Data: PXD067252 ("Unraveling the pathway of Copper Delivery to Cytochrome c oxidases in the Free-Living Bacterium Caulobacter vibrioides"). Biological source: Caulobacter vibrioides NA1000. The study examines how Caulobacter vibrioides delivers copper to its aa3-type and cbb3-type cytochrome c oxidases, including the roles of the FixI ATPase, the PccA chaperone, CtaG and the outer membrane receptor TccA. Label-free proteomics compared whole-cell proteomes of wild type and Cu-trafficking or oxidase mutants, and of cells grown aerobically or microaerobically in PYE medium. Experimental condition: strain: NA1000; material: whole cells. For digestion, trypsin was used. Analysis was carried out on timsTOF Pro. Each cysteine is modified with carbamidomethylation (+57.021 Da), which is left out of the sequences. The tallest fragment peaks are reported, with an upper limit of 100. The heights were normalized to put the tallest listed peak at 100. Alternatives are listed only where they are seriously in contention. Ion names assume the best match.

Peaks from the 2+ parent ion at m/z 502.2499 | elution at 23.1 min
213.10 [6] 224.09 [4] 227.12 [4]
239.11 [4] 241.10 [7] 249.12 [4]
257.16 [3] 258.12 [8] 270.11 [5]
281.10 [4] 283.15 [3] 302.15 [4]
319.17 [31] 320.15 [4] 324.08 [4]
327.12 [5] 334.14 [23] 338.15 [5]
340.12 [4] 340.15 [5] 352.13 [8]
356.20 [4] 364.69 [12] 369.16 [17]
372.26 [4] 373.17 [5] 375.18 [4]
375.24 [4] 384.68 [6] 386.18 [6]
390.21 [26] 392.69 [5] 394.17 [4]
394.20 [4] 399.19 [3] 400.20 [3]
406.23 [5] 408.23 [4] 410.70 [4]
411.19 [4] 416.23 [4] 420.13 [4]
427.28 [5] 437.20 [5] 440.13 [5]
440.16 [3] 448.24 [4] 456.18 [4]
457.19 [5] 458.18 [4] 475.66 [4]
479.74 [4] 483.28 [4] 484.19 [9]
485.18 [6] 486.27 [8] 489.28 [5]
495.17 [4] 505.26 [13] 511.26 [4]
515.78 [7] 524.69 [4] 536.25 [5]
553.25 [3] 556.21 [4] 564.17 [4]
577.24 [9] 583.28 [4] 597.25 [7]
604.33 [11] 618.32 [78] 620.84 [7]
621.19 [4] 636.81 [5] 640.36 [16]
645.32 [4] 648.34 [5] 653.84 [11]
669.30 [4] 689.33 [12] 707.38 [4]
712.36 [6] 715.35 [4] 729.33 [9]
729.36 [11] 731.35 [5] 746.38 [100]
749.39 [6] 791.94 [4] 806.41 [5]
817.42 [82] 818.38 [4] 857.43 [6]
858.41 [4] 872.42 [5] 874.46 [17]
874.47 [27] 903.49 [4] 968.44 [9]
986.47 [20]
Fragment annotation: 319.17: y3+, 390.21: y4+, 618.32: y6+, 746.38: y7+, 817.42: y8+, 258.12: b2+, 386.18: b3+, 302.15: y3-NH3+, 486.27: y5-NH3+, 729.36: y7-NH3+, 364.69: y7-H2O++, 369.16: b3-NH3+, 484.19: b4-NH3+
Leading candidate: WAQDLAGSR 0.99
Modified residues: none
Chemical formula: C43H66N14O14
Monoisotopic mass: 1002.4883 Da
Error: -3.0 ppm
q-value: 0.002
From protein: Argininosuccinate lyase (argH, Q9A683)
Position in protein: 28-36
Cleavage: one end was not made by the enzyme